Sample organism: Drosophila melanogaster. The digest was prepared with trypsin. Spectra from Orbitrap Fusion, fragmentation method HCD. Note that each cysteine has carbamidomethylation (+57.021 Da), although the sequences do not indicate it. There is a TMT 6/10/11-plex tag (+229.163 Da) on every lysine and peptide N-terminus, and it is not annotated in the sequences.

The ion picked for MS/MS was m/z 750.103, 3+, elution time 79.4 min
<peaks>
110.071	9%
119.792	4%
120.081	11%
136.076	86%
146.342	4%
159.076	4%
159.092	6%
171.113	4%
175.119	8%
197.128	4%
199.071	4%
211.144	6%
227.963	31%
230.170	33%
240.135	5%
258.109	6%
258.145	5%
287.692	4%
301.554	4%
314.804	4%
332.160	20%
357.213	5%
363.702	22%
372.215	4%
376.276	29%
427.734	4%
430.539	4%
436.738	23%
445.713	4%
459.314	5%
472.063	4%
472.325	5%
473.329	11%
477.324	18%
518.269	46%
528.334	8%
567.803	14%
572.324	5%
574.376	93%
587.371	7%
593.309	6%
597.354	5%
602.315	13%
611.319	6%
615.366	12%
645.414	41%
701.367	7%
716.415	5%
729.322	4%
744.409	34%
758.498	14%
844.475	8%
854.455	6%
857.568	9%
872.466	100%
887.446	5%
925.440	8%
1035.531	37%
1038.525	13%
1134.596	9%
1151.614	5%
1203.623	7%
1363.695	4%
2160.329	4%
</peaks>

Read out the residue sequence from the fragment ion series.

Charge 3+ and m/z 750.103 put the neutral mass of the precursor at 2247.287 Da.

y series, reading in from the C-terminus, initial value water plus a proton (19.018):
y1 376.276: +357.258 = K(+229.16)
y2 477.324: +101.048 = T
y3 574.376: +97.052 = P
y4 645.414: +71.038 = A
y5 758.498: +113.084 = L/I
y6 857.568: +99.070 = V
Mass difference, last y ion to MH+: 1390.73 = unidentified residues

Beginning at a proton (1.007), read the b ions from the N-terminus:
b? 528.334: +527.327 = unidentified residues
b? 615.366: +87.032 = S
b? 744.409: +129.043 = E
b? 872.466: +128.057 = Q
b? 1035.531: +163.065 = Y
b? 1134.596: +99.065 = V

Joining the ladders at b 1134.596 and y 857.568: 257.14 = tentatively R + T, order unknown

Combined: {527.327}SEQYV{257.14}VLAPTK. These steps give only the mass of each gap. Mass does not tell L from I, so L stands for either.

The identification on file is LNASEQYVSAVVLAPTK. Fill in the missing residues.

- (tmt)-LNA: calculated 527.327, observed 527.327
- SAV: calculated 257.138, observed 257.14
The whole peptide comes to 2247.288 Da, against 2247.287 measured.

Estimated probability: 99%
Labelled peaks: 136.076 -> imm(Y), 159.076 -> internal AS, 171.113 -> internal AV, 230.170 -> whole tag, 240.135 -> internal VSA-18, 258.109 -> internal EQ, 258.145 -> internal VSA, 287.692 -> y3^2, 357.213 -> internal VSAV, 376.276 -> y1, 459.314 -> y2-18, 477.324 -> y2, 528.334 -> b3, 574.376 -> y3, 587.371 -> a4, 597.354 -> b4-18, 615.366 -> b4, 645.414 -> y4, 716.415 -> a5, 744.409 -> b5, 758.498 -> y5, 844.475 -> a6, 854.455 -> b6-18, 857.568 -> y6, 872.466 -> b6, 1035.531 -> b7, 1134.596 -> b8, 1203.623 -> b9-18